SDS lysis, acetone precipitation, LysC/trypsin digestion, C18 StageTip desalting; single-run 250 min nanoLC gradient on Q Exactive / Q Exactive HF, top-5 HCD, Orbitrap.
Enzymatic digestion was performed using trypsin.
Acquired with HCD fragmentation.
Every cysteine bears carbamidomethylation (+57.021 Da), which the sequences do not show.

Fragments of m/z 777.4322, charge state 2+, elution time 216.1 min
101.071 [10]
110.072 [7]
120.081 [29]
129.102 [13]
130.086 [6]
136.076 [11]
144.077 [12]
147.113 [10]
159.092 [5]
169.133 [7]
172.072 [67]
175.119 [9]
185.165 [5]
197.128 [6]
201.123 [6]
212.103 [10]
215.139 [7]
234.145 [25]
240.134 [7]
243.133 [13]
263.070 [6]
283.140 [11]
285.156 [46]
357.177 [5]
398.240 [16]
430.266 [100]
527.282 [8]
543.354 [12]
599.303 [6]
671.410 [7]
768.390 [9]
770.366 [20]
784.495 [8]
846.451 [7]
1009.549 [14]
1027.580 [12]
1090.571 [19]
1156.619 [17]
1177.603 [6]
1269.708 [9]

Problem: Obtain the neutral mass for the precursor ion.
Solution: That works out to 1552.850 Da: (m/z − 1.00728) × 2.

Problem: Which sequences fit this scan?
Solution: {"(+43.01)-QILENELQIPVSK": "99%"}

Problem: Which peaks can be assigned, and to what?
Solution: 101.07: Q immonium; 129.10: y1-H2O; 130.09: y1-NH3; 144.08: a1; 147.11: y1; 169.13: int(PV-CO); 172.07: b1; 197.13: int(PV); 215.14: int(LE-CO); 234.15: y2; 243.13: int(LE); 285.16: b2; 357.18: int(LEN); 398.24: b3; 430.27: y4; 527.28: b4; 543.35: y5; 671.41: y6; 770.37: b6; 784.50: y7; 1027.58: y9; 1156.62: y10; 1269.71: y11